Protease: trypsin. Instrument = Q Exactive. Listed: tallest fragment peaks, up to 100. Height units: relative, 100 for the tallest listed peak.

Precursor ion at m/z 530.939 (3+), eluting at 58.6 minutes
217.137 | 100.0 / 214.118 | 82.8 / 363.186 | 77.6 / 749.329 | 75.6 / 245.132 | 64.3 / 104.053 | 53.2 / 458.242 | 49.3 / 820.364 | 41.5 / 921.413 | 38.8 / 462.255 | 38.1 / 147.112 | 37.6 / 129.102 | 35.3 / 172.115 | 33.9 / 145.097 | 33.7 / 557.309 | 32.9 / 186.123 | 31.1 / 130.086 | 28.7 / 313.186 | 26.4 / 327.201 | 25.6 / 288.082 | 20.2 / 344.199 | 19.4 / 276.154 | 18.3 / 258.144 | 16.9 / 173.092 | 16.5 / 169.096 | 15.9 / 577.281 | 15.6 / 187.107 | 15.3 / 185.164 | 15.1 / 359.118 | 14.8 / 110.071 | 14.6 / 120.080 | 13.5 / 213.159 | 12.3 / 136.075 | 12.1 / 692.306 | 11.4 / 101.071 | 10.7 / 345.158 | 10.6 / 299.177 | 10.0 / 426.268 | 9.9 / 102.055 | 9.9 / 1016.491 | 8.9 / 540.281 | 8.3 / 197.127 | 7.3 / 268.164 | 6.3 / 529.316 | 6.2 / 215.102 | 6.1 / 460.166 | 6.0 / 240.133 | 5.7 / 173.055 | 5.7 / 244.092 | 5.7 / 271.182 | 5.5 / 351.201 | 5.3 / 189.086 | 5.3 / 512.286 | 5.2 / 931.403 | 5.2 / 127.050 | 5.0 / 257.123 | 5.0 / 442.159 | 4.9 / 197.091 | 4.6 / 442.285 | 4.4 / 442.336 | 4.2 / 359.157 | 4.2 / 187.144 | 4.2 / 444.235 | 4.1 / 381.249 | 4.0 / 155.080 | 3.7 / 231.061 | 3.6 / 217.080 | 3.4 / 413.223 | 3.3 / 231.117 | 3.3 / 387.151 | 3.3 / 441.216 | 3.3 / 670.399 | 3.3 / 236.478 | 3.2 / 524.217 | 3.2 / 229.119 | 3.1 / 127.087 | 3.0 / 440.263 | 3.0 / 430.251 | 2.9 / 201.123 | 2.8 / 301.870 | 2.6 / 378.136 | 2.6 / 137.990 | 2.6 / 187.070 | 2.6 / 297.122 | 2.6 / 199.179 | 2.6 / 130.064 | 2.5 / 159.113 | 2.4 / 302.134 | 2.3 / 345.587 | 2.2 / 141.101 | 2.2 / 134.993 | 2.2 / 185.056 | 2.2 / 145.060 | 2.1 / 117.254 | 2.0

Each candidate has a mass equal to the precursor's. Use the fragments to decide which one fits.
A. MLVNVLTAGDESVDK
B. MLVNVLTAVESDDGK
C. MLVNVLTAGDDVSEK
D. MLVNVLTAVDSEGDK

Candidate C. Matched b and y ions per candidate: 11 for A, 9 for B, 14 for C and 9 for D.

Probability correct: 0.99
Annotation:
102.055  imm(E)
104.053  imm(M)
129.102  y(1)-H2O
130.086  y(1)-NH3
145.060  internal-GD-CO
147.112  y(1)
159.113  internal-VS-CO
169.096  internal-VS-H2O
173.055  internal-GD
173.092  y(3)-H2O++
185.164  internal-LV-CO
186.123  internal-VN-CO
187.107  internal-VS
189.086  internal-SE-CO
213.159  internal-LV
214.118  internal-VN
215.102  internal-DV
217.080  internal-SE
217.137  a(2)
231.061  internal-DD
244.092  internal-AGD
245.132  b(2)
258.144  y(2)-H2O
276.154  y(2)
288.082  internal-GDD
302.134  internal-DVS
313.186  internal-VNV
327.201  internal-LVN
344.199  b(3)
359.118  internal-AGDD
363.186  y(3)
387.151  internal-GDDV
426.268  internal-LVNV
430.251  a(4)
441.216  b(4)-NH3
458.242  b(4)
462.255  y(4)
529.316  a(5)
540.281  b(5)-NH3
557.309  b(5)
577.281  y(5)
670.399  b(6)
692.306  y(6)
749.329  y(7)
820.364  y(8)
921.413  y(9)
1016.491  y(10)-H2O